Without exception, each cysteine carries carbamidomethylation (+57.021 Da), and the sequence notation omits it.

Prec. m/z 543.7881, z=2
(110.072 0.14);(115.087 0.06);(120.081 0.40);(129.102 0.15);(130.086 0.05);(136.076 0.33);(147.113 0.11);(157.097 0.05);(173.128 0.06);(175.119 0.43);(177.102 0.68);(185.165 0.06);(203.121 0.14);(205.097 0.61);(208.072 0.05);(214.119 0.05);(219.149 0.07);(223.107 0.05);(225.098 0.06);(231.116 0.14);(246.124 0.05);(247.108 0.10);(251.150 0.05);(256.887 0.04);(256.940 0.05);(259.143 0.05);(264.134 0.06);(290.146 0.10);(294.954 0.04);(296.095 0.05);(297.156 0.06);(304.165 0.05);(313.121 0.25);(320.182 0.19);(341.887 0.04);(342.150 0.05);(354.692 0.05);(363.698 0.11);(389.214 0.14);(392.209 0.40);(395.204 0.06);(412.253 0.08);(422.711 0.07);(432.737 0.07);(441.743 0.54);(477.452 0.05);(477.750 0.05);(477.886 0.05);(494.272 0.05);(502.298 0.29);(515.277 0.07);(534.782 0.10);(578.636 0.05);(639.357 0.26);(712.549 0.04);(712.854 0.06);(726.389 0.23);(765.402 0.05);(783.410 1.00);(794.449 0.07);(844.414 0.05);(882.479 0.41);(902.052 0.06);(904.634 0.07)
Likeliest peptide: GFVGSHLVDR (high, 99%)
Modified residues: none
Formula: C48H75N15O14
Theoretical neutral mass: 1085.5618 Da
Matched intensity: 71%
From protein: UDP-glucuronate decarboxylase (A0A0F7SHV6)
Protein positions: 98-107
Precursor neutral mass: 1085.562 Da
Residues the ladder does not order: none
Identified fragments: {"imm. H": 110.072, "imm. F": 120.081, "int. VG-CO": 129.102, "int. VG": 157.097, "y1+": 175.119, "a2+": 177.102, "b2+": 205.097, "int. SH": 225.098, "int. HL": 251.150, "y2+": 290.146, "b3+": 304.165, "y5++": 320.182, "y6-H2O++": 354.692, "y6++": 363.698, "y3+": 389.214, "y7++": 392.209, "int. GSHL": 395.204, "y8-H2O++": 432.737, "y8++": 441.743, "y4+": 502.298, "y9++": 515.277, "precursor-H2O++": 534.782, "y5+": 639.357, "y6+": 726.389, "y7-H2O+": 765.402, "y7+": 783.410, "y8+": 882.479}

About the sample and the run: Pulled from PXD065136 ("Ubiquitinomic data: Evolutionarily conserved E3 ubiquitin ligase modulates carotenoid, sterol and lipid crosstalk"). The sample analysed here came from Phaffia rhodozyma. Sample details: strain: CBS 6938; material: cells; time: 12 h culture; extract: K-ε-GG ubiquitin remnant peptide enrichment. Proteins were cut into peptides with trypsin. The instrument was Q Exactive HF-X, and the fragmentation method was HCD.